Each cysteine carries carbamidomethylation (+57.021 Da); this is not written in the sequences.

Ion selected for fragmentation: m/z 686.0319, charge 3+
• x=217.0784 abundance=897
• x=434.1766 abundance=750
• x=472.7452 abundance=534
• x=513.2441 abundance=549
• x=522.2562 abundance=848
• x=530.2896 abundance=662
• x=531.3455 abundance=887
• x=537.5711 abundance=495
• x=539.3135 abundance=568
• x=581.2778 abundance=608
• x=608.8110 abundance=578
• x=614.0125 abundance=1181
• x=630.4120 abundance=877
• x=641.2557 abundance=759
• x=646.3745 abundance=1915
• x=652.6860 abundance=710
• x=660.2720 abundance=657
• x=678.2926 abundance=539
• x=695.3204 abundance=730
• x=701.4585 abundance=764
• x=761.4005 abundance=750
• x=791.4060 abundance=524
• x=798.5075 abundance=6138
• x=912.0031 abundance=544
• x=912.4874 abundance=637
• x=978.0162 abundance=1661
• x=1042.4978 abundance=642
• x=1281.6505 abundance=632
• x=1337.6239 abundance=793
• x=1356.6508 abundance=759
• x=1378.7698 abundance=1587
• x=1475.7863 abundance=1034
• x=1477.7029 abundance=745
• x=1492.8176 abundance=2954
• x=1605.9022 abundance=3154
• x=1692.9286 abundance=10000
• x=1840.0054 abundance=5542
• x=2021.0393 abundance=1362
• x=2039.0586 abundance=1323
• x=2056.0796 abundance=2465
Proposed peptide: TDFSLNSHNNKPAVLSAIK
Confidence: confident, 99%
Not ruled out: n/a
Mods: none | Molecular formula: C90H146N26O29 | Precursor error: -0.5 ppm | Matched intensity: 71% | Bonds covered: 11 of 18 | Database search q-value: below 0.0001 | Measured neutral mass: 2055.074 Da
Annotation:
• x=217.0784 abundance=897 ann=b2
• x=434.1766 abundance=750 ann=?
• x=472.7452 abundance=534 ann=?
• x=513.2441 abundance=549 ann=?
• x=522.2562 abundance=848 ann=?
• x=530.2896 abundance=662 ann=?
• x=531.3455 abundance=887 ann=y5
• x=537.5711 abundance=495 ann=?
• x=539.3135 abundance=568 ann=int(PAVLSA)
• x=581.2778 abundance=608 ann=?
• x=608.8110 abundance=578 ann=?
• x=614.0125 abundance=1181 ann=?
• x=630.4120 abundance=877 ann=y6
• x=641.2557 abundance=759 ann=?
• x=646.3745 abundance=1915 ann=y12++
• x=652.6860 abundance=710 ann=?
• x=660.2720 abundance=657 ann=?
• x=678.2926 abundance=539 ann=?
• x=695.3204 abundance=730 ann=?
• x=701.4585 abundance=764 ann=y7
• x=761.4005 abundance=750 ann=?
• x=791.4060 abundance=524 ann=?
• x=798.5075 abundance=6138 ann=y8
• x=912.0031 abundance=544 ann=y17-NH3++
• x=912.4874 abundance=637 ann=?
• x=978.0162 abundance=1661 ann=y18++
• x=1042.4978 abundance=642 ann=?
• x=1281.6505 abundance=632 ann=?
• x=1337.6239 abundance=793 ann=b12-H2O
• x=1356.6508 abundance=759 ann=?
• x=1378.7698 abundance=1587 ann=y13
• x=1475.7863 abundance=1034 ann=y14-NH3
• x=1477.7029 abundance=745 ann=?
• x=1492.8176 abundance=2954 ann=y14
• x=1605.9022 abundance=3154 ann=y15
• x=1692.9286 abundance=10000 ann=y16
• x=1840.0054 abundance=5542 ann=y17
• x=2021.0393 abundance=1362 ann=?
• x=2039.0586 abundance=1323 ann=?
• x=2056.0796 abundance=2465 ann=precursor

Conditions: Peptides were generated by digestion with trypsin. Data acquired on timsTOF Pro.